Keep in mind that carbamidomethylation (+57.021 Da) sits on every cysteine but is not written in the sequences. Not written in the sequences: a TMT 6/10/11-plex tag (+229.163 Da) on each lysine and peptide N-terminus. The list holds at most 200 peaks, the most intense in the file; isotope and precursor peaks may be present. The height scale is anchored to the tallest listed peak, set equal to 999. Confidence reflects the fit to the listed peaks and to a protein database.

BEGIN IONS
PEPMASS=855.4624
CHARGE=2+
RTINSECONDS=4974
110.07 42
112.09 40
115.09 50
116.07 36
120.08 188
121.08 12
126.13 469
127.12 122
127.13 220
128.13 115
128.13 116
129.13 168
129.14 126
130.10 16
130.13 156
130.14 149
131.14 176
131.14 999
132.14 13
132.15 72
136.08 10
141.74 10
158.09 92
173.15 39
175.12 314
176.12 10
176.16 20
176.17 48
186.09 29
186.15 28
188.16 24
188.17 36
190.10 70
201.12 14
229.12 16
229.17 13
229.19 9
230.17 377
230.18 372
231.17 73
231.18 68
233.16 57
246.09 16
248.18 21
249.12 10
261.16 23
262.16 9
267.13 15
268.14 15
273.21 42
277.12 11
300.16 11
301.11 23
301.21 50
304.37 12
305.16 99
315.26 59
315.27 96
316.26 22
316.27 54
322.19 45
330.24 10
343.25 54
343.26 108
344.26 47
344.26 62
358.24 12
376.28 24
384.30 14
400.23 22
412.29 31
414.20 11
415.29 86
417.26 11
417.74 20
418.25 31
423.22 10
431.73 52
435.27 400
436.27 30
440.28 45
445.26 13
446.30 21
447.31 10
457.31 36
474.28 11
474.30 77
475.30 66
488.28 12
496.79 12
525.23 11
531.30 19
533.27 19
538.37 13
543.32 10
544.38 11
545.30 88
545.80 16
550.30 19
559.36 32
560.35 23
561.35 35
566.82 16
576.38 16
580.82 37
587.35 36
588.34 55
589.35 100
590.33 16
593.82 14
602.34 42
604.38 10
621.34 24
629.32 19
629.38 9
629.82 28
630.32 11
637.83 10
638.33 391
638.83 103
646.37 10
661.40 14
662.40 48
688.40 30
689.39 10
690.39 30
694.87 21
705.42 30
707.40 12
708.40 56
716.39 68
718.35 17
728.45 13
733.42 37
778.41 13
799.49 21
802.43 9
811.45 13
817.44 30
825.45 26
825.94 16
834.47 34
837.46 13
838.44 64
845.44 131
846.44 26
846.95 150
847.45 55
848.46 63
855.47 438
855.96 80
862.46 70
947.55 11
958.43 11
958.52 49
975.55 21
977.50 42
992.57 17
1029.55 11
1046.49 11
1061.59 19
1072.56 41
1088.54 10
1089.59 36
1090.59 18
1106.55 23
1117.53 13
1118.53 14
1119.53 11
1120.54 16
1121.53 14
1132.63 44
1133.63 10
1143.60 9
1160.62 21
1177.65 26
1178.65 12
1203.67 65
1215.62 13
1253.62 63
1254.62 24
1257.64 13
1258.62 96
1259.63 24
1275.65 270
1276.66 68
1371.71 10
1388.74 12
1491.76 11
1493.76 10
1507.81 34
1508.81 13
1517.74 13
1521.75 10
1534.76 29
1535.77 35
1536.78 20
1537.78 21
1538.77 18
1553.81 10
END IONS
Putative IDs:
  ARFEELNADLFR | 0.99
Mods: only the fixed ones; Theoretical neutral mass: 1708.9100 Da; Matched intensity: 71%; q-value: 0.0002
Ions assigned:
immonium R-NH3 112.09
immonium F 120.08
immonium F M+1 121.08
tag reporter 126.13
tag reporter 127.12
tag reporter 127.13
tag reporter 128.13
tag reporter 128.13
tag reporter 129.13
tag reporter 129.14
tag reporter 130.13
tag reporter 130.14
tag reporter 131.14
tag reporter 131.14
tag reporter M+1 132.14
tag reporter M+1 132.15
y1-NH3 158.09
y1 175.12
y1 M+1 176.12
internal-NA 186.09
internal-DL-CO 201.12
internal-DL 229.12
cleaved tag 230.17
cleaved tag M+1 231.17
internal-LF-CO 233.16
internal-FE-CO 249.12
internal-LF 261.16
a1 273.21
internal-FE 277.12
internal-ADL 300.16
internal-NAD 301.11
b1 301.21
y2-NH3 305.16
y2 322.19
internal-LNAD 414.20
y3-H2O 417.26
y3-NH3 418.25
y3 435.27
y3 M+1 436.27
b2-NH3 440.28
b2 457.31
b6++ 488.28
y4-NH3 533.27
b7++ 545.30
b7++ M+1 545.80
y4 550.30
a3 576.38
b8++ 580.82
b3-NH3 587.35
b3 604.38
y5 621.34
b9-H2O++ 629.32
b9-NH3++ 629.82
b9-NH3++ M+1 630.32
b9++ 638.33
b9++ M+1 638.83
b10++ 694.87
a4 705.42
b4-NH3 716.39
y6-NH3 718.35
b4 733.42
a5 834.47
b5-NH3 845.44
b5-NH3 M+1 846.44
parent-NH3++ 846.95
parent-NH3++ M+1 847.45
y7 848.46
parent++ 855.47
parent++ M+1 855.96
b5 862.46
a6 947.55
b6-NH3 958.52
b6 975.55
y8 977.50
a7 1061.59
b7-NH3 1072.56
y9-H2O 1088.54
b7 1089.59
b7 M+1 1090.59
y9 1106.55
a8 1132.63
a8 M+1 1133.63
b8-NH3 1143.60
b8 1160.62
y10 1253.62
y10 M+1 1254.62
b9-H2O 1257.64
b9-NH3 1258.62
b9-NH3 M+1 1259.63
b9 1275.65
b9 M+1 1276.66
b10-NH3 1371.71
b10 1388.74

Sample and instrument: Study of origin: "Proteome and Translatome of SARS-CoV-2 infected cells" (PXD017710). Sample from Homo sapiens. Experimental condition: run type: fraction series; material: cells; fraction: 5. enzyme=trypsin. Spectra from Q Exactive HF, fragmentation method HCD.